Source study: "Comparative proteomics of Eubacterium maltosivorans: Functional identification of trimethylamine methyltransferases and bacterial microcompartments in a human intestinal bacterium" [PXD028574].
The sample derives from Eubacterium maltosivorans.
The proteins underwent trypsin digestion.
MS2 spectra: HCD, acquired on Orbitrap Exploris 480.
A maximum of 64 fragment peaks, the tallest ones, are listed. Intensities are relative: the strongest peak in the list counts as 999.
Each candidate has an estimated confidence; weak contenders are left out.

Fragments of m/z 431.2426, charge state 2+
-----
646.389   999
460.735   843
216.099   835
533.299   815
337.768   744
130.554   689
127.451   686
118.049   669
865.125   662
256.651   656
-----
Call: SQLGLTSR (prob. 90%)
PTMs: none | Chemical formula: C35H64N12O13 | Monoisotopic mass: 860.4716 Da | Mass error: -1.1 ppm | Backbone bonds with an ion: 2 of 7 | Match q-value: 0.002 | From protein: Penicillin-binding protein 1A (CPZ25_019025, A0A4P9CC83) | Position in protein: 552-559 | Organism: Eubacterium maltosivorans | Order taken from the database: S1-Q2, G4-R8
Annotation: 533.299 = y5, 646.389 = y6, 216.099 = b2